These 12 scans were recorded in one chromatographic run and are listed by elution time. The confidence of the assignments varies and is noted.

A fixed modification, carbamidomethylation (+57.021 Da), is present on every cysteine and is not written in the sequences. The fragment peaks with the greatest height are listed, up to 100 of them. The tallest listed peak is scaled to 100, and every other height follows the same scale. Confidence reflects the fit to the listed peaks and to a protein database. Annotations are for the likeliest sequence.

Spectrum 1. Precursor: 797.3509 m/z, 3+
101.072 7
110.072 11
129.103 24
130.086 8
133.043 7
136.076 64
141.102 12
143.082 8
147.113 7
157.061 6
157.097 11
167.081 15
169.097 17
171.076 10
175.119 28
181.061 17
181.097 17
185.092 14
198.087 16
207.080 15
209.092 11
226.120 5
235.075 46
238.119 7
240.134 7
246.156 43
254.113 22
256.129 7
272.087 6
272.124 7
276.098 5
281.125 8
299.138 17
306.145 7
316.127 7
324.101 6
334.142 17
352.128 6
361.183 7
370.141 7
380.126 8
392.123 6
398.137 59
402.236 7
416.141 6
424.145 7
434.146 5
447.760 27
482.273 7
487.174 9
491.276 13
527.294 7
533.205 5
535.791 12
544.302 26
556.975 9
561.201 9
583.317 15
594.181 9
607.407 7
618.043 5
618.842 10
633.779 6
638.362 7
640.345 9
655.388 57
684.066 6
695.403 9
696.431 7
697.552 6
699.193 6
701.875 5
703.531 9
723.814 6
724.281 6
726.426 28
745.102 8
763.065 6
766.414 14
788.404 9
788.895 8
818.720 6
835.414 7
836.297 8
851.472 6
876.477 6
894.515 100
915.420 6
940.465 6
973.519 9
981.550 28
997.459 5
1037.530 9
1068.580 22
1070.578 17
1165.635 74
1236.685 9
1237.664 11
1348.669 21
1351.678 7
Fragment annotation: y1 +K (147.113) | y4 +PAS (402.236) | y6 +PR (655.388) | y7 +A (726.426) | y9 +PA (894.515) | y9^2 (447.760) | y10 +S (981.550) | y10^2 (491.276) | y11 +S (1068.580) | y12 +P (1165.635) | y12^2 (583.317) | y13 +A (1236.685) | y13^2 (618.842) | y14 +D (1351.678) | y18^2 (835.414) | y19^2 +C (915.420) | b2 +M(+15.99)S (235.075) | b3 +Y (398.137) | b4 +Y (561.201) | y1-18 (129.103) | y1-17 (130.086) | y6-17 (638.362) | y10-18^2 (482.273) | b2-64 (171.076) | b3-64 (334.142) | b3-18 (380.126) | a2 (207.080) | a3 (370.141) | a4 (533.205) | internal-AP-28 (141.102) | internal-AA (143.082) | internal-PS-28 (157.097) | internal-PS-18 (167.081) | internal-AP (169.097) | internal-PS (185.092) | internal-APS-18 (238.119) | internal-PAA (240.134) | internal-PSS-18 (254.113) | internal-APS (256.129) | internal-PSS (272.124) | internal-YC (324.101) | internal-CSGS (392.123) | imm(C(cam)) (133.043) | imm(Y) (136.076)
Top hit: M(+15.99)SYYCSGSSDAPSSPAAPRPASK
Certainty: secure
Lower-ranked matches: nothing close
Modifications: oxidation on M1

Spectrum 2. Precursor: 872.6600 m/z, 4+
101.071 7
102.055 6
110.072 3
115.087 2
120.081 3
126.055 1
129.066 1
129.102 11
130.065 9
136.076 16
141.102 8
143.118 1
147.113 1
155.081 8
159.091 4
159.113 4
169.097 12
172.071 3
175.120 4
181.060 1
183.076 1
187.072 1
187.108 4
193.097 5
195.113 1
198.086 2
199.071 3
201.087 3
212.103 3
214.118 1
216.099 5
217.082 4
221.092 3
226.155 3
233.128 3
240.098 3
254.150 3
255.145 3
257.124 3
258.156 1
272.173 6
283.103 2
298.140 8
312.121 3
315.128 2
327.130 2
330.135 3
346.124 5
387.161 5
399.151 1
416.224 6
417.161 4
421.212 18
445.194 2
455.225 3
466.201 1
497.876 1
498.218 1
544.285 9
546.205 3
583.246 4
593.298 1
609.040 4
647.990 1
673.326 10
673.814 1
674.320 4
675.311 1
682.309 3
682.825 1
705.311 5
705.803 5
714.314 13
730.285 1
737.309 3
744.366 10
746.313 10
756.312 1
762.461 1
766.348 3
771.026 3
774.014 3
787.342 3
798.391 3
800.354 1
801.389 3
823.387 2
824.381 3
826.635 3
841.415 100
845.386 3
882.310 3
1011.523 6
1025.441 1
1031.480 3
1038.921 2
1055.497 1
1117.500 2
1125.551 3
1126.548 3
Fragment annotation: y1 +R (175.120) | y2 +P (272.173) | y4 +GS (416.224) | y5 +Q (544.285) | y6 +E (673.326) | y7 +A (744.366) | y8 +P (841.415) | y8^2 (421.212) | y10 +GL (1011.523) | b2 +VS (187.108) | b4 +EE (445.194) | b20^2 (1117.500) | y2-17 (255.145) | b2-18 (169.097) | b3-18 (298.140) | b5-18 (498.218) | a2 (159.113) | internal-NG (172.071) | internal-EA-18 (183.076) | internal-GE (187.072) | internal-SQ-18 (198.086) | internal-SE-18 (199.071) | internal-EA (201.087) | internal-SQ (216.099) | internal-SE (217.082) | internal-QQ (257.124) | internal-GEQ (315.128) | internal-SEE (346.124) | internal-SQNG (387.161) | internal-SEEA (417.161) | imm(Q) (101.071) | imm(E) (102.055) | imm(W) (159.091)
Top hit: VSEEAESQQQWDTSKGEQVSQNGLPAEQGSPR isolated at M+1
Certainty: favoured
Lower-ranked matches: VSEEAESQQQWDTSKGEQVSQN(+0.98)GLPAEQGSPR [outside chance]

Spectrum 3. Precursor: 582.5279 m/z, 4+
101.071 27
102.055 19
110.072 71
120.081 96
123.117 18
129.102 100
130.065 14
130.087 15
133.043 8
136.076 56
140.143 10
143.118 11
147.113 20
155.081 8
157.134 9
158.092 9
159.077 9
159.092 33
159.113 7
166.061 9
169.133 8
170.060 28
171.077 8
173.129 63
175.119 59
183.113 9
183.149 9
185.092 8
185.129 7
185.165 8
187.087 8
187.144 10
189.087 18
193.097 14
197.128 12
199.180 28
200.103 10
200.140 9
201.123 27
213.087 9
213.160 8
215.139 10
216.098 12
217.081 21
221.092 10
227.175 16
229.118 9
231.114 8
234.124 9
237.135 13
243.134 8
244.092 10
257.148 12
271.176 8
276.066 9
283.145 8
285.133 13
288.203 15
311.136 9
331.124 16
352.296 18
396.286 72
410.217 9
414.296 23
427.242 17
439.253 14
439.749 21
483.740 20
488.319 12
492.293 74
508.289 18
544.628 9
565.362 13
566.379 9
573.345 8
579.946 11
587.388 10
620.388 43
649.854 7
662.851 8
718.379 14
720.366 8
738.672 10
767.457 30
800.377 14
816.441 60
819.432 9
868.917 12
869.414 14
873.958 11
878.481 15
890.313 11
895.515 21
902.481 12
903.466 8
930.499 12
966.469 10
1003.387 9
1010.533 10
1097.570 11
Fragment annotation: y1 +R (175.119) | y2 +L (288.203) | y4 +GF (492.293) | y5 +K (620.388) | y6 +F (767.457) | y7 +Q (895.515) | y8 +D (1010.533) | y9 +S (1097.570) | y11^2 +LN (662.851) | y12^2 +D (720.366) | y13^2 +C (800.377) | y14^2 +H (868.917) | y18^3 (738.672) | b2 +IS (201.123) | b8 (1003.387) | y1-17 (158.092) | y2-17 (271.176) | y7-17 (878.481) | y7-17^2 (439.749) | b2-18 (183.113) | a2 (173.129) | internal-SEN (331.124) | imm(Q) (101.071) | imm(E) (102.055) | imm(H) (110.072) | imm(F) (120.081) | imm(C(cam)) (133.043) | y14^2 13C (869.414)
Top hit: ISENFHCDLNSDQFKGFLR
Certainty: secure
Lower-ranked matches: nothing close
Modifications: only the fixed ones

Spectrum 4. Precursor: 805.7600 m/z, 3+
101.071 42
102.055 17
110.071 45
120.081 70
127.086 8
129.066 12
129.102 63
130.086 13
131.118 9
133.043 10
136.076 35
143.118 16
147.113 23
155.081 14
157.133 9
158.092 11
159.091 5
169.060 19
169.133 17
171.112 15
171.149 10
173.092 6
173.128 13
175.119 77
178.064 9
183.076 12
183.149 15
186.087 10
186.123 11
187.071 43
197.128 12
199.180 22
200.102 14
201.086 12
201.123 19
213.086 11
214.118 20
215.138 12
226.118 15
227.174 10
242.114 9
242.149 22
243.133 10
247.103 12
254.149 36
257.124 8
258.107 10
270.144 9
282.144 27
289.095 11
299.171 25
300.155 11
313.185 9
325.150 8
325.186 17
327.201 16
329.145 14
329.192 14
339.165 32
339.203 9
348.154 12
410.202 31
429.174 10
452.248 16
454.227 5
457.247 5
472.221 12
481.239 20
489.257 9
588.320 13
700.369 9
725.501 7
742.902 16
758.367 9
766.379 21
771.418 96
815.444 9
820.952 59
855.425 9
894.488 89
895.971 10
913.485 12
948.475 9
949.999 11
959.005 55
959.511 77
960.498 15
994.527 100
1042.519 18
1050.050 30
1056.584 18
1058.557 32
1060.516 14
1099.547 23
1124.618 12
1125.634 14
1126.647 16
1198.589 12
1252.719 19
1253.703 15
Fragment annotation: y1 +R (175.119) | y13^2 (742.902) | y14^2 +G (771.418) | y15^2 +V (820.952) | y16^2 +F (894.488) | y17^2 +E (959.005) | y18^2 +A (994.527) | y19^2 +Q (1058.557) | b2 +EG (187.071) | b3 +I (300.155) | y1-17 (158.092) | y9-17 (1099.547) | y17-18^2 (949.999) | y19-17^2 (1050.050) | b2-18 (169.060) | b3-18 (282.144) | b4-18 (410.202) | b5-18 (481.239) | a1 (102.055) | internal-GI-28 (143.118) | internal-GI (171.112) | internal-AE-28 (173.092) | internal-AE-18 (183.076) | internal-QA (200.102) | internal-AE (201.086) | internal-VGG (214.118) | internal-IQ (242.149) | internal-GIQ (299.171) | internal-IQA (313.185) | internal-GGVL (327.201) | internal-QAE (329.145) | internal-AEF (348.154) | imm(Q) (101.071) | imm(F) (120.081) | imm(C(cam)) (133.043) | y17^2 13C (959.511)
Top hit: EGIQAEFVGGVLVCNNQVAVRR
Certainty: probable
Lower-ranked matches: nothing close
Modifications: only the fixed ones

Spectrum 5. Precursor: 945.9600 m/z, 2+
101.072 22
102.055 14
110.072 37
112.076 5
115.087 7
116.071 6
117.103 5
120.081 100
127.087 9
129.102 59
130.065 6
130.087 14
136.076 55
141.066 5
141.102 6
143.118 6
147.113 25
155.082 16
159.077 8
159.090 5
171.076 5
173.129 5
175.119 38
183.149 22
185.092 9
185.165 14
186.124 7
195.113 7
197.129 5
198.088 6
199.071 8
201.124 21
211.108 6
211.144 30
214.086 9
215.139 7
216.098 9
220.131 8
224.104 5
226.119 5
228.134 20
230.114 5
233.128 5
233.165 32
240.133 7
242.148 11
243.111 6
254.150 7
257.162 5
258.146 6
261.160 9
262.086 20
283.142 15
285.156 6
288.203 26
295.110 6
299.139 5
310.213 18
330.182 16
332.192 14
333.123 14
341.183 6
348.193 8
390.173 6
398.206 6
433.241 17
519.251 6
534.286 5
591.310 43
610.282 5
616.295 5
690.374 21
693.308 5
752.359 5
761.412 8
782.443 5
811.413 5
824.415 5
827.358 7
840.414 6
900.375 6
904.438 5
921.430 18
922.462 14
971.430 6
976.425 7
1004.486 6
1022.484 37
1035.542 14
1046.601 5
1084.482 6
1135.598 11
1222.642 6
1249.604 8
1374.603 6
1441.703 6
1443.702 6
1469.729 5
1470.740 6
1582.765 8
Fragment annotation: y1 +K (147.113) | y3 +GQ (332.192) | y4 +T (433.241) | y5 +T (534.286) | y6 +G (591.310) | y7 +V (690.374) | y8 +A (761.412) | y9 +C (921.430) | y10 +T (1022.484) | y11 +L (1135.598) | y12 +N (1249.604) | b2 +FL (261.160) | b3 +S (348.193) | y1-18 (129.102) | y1-17 (130.087) | y2-17 (258.146) | y10-18 (1004.486) | b3-18 (330.182) | a2 (233.165) | internal-AVG (228.134) | internal-TCA (333.123) | imm(Q) (101.072) | imm(F) (120.081)
Top hit: FLSFM(+15.99)NLTCAVGTTGQK
Certainty: secure
Lower-ranked matches: nothing close
Modifications: oxidation on M5

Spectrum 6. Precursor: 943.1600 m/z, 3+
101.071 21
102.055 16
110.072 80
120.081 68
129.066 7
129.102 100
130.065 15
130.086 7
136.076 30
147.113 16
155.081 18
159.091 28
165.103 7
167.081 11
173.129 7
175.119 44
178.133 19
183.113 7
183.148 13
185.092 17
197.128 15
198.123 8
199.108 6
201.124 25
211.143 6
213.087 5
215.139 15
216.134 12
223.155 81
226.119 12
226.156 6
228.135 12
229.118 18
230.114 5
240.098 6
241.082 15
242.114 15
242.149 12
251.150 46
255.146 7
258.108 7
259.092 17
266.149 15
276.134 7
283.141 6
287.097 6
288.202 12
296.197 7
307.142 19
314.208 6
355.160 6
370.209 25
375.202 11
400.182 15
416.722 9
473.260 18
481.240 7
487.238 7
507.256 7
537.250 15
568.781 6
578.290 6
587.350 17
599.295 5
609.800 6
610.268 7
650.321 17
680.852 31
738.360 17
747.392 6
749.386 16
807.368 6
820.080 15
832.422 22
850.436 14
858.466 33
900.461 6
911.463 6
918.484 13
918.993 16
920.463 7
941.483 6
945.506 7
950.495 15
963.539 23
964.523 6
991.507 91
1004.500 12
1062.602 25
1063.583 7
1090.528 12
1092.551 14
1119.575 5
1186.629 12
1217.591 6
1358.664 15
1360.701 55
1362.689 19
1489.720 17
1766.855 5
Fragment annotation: y1 +R (175.119) | y2 +I (288.202) | y5 +PTT (587.350) | y6 +C (747.392) | y8 +PF (991.507) | y12 (1360.701) | y12^2 (680.852) | y13 +E (1489.720) | b2 +HI (251.150) | b5 +GND (537.250) | b6 +I (650.321) | b7 +V (749.386) | b7^2 (375.202) | b8 +T (850.436) | b9 +I (963.539) | b10 +V (1062.602) | b17^2 (918.484) | b8-18 (832.422) | b8-18^2 (416.722) | b9-18 (945.506) | b9-18^2 (473.260) | a2 (223.155) | internal-PG (155.081) | internal-VT-28 (173.129) | internal-VT-18 (183.113) | internal-TI-18 (197.128) | internal-SK-18 (198.123) | internal-PT (199.108) | internal-VT (201.124) | internal-TI (215.139) | internal-SK (216.134) | internal-KP (226.156) | internal-DI (229.118) | internal-QE-28 (230.114) | internal-QE-18 (240.098) | internal-PGS (242.114) | internal-QE (258.108) | internal-FQ (276.134) | internal-GND (287.097) | internal-IVT-18 (296.197) | internal-IVT (314.208) | internal-QEP (355.160) | internal-PGSK (370.209) | internal-IGND (400.182) | imm(Q) (101.071) | imm(E) (102.055) | imm(H) (110.072) | imm(F) (120.081) | b17^2 13C (918.993)
Top hit: HIGNDIVTIVFQEPGSKPFCPTTIR isolated at M+1
Certainty: probable
Lower-ranked matches: nothing close
Modifications: only the fixed ones

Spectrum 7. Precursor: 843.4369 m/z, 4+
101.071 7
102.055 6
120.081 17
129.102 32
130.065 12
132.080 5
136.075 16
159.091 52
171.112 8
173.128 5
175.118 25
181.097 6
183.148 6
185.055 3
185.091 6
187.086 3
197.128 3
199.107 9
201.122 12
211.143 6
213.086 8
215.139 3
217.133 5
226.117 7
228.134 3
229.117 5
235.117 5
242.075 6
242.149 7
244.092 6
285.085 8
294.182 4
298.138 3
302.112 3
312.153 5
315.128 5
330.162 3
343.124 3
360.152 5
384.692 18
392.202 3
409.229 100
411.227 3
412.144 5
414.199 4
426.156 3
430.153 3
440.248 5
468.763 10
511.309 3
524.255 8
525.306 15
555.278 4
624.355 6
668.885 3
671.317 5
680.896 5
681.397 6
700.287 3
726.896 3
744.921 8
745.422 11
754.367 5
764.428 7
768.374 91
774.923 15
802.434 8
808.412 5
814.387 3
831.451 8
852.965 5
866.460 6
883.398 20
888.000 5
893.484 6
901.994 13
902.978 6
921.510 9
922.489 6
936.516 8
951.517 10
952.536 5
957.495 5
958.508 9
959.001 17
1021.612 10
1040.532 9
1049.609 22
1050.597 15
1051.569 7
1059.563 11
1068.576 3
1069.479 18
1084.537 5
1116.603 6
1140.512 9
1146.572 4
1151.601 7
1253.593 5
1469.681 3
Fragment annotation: y1 +R (175.118) | y3 +PH (409.229) | y4 +D (524.255) | y5 +F (671.317) | y6 +P (768.374) | y6^2 (384.692) | y7 +D (883.398) | y8 +W (1069.479) | y9 +A (1140.512) | y10 +L (1253.593) | y12 +TD (1469.681) | b7 (764.428) | b9 +TA (936.516) | b9^2 (468.763) | b10 +L (1049.609) | b10^2 (525.306) | b12^2 +PT (624.355) | b13^2 +L (680.896) | b14^2 +Q (744.921) | b15^2 +N(+0.98) (802.434) | b17^2 +GA (866.460) | b18^2 +A (901.994) | b19^2 +V (951.517) | b21^2 +TD (1059.563) | b23^2 +LA (1151.601) | y3-17 (392.202) | b18-17^2 (893.484) | a10 (1021.612) | internal-AV (171.112) | internal-VT-28 (173.128) | internal-PT-18 (181.097) | internal-LP-28 (183.148) | internal-PD-28 (185.091) | internal-TL-18 (197.128) | internal-PT (199.107) | internal-VT (201.122) | internal-LP (211.143) | internal-PD (213.086) | internal-TL (215.139) | internal-DL (229.117) | internal-PH (235.117) | internal-LQ (242.149) | internal-QN(+0.98) (244.092) | internal-WD (302.112) | internal-TDL-18 (312.153) | internal-N(+0.98)GAA (315.128) | internal-TDL (330.162) | internal-DPF (360.152) | internal-PTLQ (440.248) | imm(Q) (101.071) | imm(F) (120.081) | imm(W) (159.091) | b13^2 13C (681.397) | b14^2 13C (745.422)
Top hit: KPGRLPDTALPTLQN(+0.98)GAAVTDLAWDPFDPHR
Certainty: probable
Lower-ranked matches: KPGRLPDTALPTLQ(+0.98)NGAAVTDLAWDPFDPHR [outside chance]
Too few site-determining ions to place the modification firmly.
Modifications: deamidation on N15

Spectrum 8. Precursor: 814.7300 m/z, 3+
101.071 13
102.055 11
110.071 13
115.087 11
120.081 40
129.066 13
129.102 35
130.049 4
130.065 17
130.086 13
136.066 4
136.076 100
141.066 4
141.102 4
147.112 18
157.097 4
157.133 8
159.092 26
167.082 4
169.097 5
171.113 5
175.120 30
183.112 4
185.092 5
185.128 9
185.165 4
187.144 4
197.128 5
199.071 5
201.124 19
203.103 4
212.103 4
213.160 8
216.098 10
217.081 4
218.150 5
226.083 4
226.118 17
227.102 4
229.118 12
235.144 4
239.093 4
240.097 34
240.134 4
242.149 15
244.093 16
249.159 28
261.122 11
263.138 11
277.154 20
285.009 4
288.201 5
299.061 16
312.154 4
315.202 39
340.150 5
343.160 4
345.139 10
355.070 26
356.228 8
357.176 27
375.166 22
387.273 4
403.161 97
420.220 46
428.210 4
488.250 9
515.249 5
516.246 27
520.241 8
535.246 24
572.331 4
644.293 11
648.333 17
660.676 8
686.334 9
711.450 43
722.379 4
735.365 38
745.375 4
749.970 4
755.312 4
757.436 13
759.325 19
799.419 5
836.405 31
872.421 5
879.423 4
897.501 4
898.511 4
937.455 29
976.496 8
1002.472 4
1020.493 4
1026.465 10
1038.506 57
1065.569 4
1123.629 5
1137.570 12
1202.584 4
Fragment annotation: y1 +R (175.120) | y4 +SAS (420.220) | y5 +D (535.246) | y6 +L (648.333) | y7 +S (735.365) | y8 +T (836.405) | y9 +T (937.455) | y10 +T (1038.506) | y11 +V (1137.570) | y10-18 (1020.493) | b2-18 (240.097) | b3-18 (403.161) | b4-18 (516.246) | b5-18 (644.293) | b6-18 (759.325) | b7-18 (872.421) | a1 (102.055) | internal-LA-28 (157.133) | internal-VT-18 (183.112) | internal-TT-18 (185.092) | internal-LA (185.128) | internal-VT (201.124) | internal-TT (203.103) | internal-TN (216.098) | internal-DL (229.118) | internal-LQ (242.149) | internal-QD (244.093) | internal-YL-28 (249.159) | internal-YL (277.154) | internal-NEV (343.160) | internal-TNE (345.139) | internal-LQD (357.176) | internal-QDLA (428.210) | internal-YLQD (520.241) | imm(Q) (101.071) | imm(Y) (136.076)
Top hit: Q(+0.98)QYLQDLATNEVTTTSLDSASR
Certainty: uncertain
Lower-ranked matches: QQYLQDLATNEVTTTSLDSASR isolated at M+1 [outside chance]

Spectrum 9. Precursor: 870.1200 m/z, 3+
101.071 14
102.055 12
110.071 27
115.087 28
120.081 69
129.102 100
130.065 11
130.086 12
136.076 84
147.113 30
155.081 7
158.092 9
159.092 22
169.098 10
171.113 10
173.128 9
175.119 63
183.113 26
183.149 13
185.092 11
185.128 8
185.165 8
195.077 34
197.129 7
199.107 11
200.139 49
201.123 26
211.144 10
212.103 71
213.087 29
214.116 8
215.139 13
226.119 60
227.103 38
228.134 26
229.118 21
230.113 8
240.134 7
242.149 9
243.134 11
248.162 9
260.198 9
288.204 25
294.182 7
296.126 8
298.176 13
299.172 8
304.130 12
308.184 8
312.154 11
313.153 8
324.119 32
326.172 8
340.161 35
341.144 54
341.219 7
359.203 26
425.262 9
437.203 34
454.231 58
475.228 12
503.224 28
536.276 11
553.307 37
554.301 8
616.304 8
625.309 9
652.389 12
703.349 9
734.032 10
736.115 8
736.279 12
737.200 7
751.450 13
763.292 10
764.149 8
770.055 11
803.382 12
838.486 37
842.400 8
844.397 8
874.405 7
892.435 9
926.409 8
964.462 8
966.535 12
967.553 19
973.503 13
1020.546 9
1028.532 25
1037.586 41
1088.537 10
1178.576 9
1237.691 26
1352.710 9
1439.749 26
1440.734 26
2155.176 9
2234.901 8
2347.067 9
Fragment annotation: y1 +R (175.119) | y2 +L (288.204) | y3 +H (425.262) | y5 +VQ (652.389) | y6 +V (751.450) | y7 +S (838.486) | y8 +Q (966.535) | y9 +A (1037.586) | y11 +SL (1237.691) | y12 +D (1352.710) | y13 +S (1439.749) | y18^2 (1028.532) | b2 +NP (212.103) | b3 +E (341.144) | b4 +L (454.231) | b5 +V (553.307) | y1-17 (158.092) | y9-17 (1020.546) | b2-17 (195.077) | b3-17 (324.119) | b4-17 (437.203) | b5-17 (536.276) | a3 (313.153) | imm(Q) (101.071) | imm(E) (102.055) | imm(H) (110.071) | imm(Y) (136.076)
Top hit: NPELVPQN(+0.98)YISDSLAQSVVQHLR
Certainty: favoured
Lower-ranked matches: NPELVPQ(+0.98)NYISDSLAQSVVQHLR [outside chance]
Too few site-determining ions to place the modification firmly.

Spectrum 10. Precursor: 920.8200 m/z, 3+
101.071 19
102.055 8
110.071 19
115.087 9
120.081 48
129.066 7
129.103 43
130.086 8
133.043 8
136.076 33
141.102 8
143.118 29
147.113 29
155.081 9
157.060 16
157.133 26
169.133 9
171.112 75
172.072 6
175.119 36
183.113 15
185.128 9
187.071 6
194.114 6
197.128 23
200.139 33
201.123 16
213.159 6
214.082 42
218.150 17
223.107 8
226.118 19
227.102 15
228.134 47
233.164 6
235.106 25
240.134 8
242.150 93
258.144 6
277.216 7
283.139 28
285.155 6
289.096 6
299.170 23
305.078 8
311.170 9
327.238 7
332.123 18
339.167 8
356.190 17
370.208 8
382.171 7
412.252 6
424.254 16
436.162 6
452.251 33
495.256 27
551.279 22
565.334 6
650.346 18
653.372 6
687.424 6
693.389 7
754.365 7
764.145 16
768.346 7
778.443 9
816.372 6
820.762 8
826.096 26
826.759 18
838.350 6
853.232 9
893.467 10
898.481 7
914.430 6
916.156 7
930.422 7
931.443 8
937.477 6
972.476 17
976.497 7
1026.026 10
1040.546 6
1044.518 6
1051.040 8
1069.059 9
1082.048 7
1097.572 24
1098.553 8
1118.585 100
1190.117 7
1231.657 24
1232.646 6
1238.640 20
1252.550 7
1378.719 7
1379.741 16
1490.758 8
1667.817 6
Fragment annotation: y1 +K (147.113) | y2 +A (218.150) | y3^2 +F (183.113) | y5 +GE (551.279) | y6 +V (650.346) | y7 +K (778.443) | y8 +D (893.467) | y10 +PQ (1118.585) | y11 +L (1231.657) | y12 +F (1378.719) | y14 +CQ(+0.98) (1667.817) | y17^2 +GNL (976.497) | y18^2 +V (1026.026) | b2 +VA (171.112) | b3 +A (242.150) | y1-18 (129.103) | y1-17 (130.086) | y2-18 (200.139) | y2-17 (201.123) | y13-17 (1490.758) | b5-17 (452.251) | b6-17 (565.334) | b7-17 (693.389) | b22-17^2 (1190.117) | a2 (143.118) | internal-QVG (285.155) | internal-ALN (299.170) | internal-NIQ (356.190) | internal-AALN (370.208) | internal-ALNI (412.252) | imm(Q) (101.071) | imm(E) (102.055) | imm(F) (120.081) | imm(C(cam)) (133.043)
Top hit: VAALNIQVGNLCQ(+0.98)FLPQDKVGEFAK
Certainty: favoured
Lower-ranked matches: VAALNIQVGN(+0.98)LCQFLPQDKVGEFAK [outside chance]
Too few site-determining ions to place the modification firmly.

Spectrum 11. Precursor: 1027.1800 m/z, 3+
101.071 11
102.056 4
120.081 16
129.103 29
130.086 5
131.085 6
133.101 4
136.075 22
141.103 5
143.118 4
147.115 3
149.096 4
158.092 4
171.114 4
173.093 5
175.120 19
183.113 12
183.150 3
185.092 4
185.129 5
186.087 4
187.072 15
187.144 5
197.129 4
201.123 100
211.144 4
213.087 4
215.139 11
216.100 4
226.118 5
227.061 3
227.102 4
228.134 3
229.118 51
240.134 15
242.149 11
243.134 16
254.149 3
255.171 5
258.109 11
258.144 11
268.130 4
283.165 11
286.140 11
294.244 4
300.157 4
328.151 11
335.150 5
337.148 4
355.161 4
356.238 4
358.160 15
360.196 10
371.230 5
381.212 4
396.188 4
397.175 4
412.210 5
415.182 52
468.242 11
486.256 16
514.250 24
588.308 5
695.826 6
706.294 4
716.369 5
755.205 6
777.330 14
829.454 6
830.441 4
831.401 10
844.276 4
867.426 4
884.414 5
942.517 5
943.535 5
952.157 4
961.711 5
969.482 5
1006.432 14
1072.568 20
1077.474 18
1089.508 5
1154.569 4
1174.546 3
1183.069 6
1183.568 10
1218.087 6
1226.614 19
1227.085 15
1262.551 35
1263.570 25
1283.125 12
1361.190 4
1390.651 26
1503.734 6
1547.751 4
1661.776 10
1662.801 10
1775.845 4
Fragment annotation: y1 +R (175.120) | y2 +C (335.150) | y5 +QNE (706.294) | y6 +A (777.330) | y8 +TQ (1006.432) | y9 +A (1077.474) | y11 +GQ (1262.551) | y12 +K (1390.651) | y12^2 (695.826) | y13 +I (1503.734) | y15 +GT (1661.776) | y15^2 (831.401) | y17^2 +YL (969.482) | y20^2 +LQE (1154.569) | y21^2 +G (1183.069) | y22^2 +S (1226.614) | y23^2 +I (1283.125) | y25^2 +GV (1361.190) | b2 +DL (229.118) | b3 +E (358.160) | b4 +G (415.182) | b5 +V (514.250) | y1-17 (158.092) | y19-17^2 (1089.508) | y22-17^2 (1218.087) | b4-18 (397.175) | a2 (201.123) | a5 (486.256) | internal-GL-28 (143.118) | internal-GL (171.114) | internal-AT (173.093) | internal-GQ (186.087) | internal-EG (187.072) | internal-TI-28 (187.144) | internal-TI-18 (197.129) | internal-TI (215.139) | internal-ISG-18 (240.134) | internal-LQ (242.149) | internal-LE (243.134) | internal-QE (258.109) | internal-ISG (258.144) | internal-EGV-18 (268.130) | internal-EGV (286.140) | internal-LEG (300.157) | internal-ISGL (371.230) | imm(Q) (101.071) | imm(E) (102.056) | imm(Y) (136.075) | y21^2 13C (1183.568)
Top hit: DLEGVISGLQEYLGTIKGQATQAQNECR isolated at M+1
Certainty: probable
Lower-ranked matches: nothing close
Modifications: only the fixed ones

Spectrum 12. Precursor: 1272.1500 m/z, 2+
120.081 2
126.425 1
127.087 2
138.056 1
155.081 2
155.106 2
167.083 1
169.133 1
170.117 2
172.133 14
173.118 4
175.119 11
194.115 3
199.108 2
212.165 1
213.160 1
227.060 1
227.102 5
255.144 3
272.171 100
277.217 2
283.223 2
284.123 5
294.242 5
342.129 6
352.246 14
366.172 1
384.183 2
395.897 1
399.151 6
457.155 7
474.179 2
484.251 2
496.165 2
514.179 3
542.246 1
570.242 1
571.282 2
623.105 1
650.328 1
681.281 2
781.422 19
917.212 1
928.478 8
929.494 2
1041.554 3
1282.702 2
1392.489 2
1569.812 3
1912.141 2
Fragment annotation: y1 +R (175.119) | y2 +P (272.171) | y4 +PD (484.251) | y5 +S (571.282) | y7 +PL (781.422) | y8 +F (928.478) | y9 +I (1041.554) | y11 +LQ (1282.702) | b2 +VL (213.160) | y2-17 (255.144) | internal-GP-28 (127.087) | internal-GP (155.081) | internal-PE-28 (199.108) | internal-PE (227.102) | internal-GPE (284.123) | internal-PED (342.129) | internal-GPED (399.151) | internal-PEDD (457.155) | internal-PEDDL (570.242) | imm(F) (120.081)
Top hit: VLGPEDDLAGM(+15.99)FLQIFPLSPDPR
Certainty: probable
Lower-ranked matches: nothing close
Modifications: oxidation on M11

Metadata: The material is from Homo sapiens. Experimental condition: material: peripheral blood mononuclear cells; treatment: inflammatory stimulation; extract: nuclear proteins; method: Q Exactive LC-MS/MS. Proteolytic enzyme: trypsin. The data were collected using HCD fragmentation.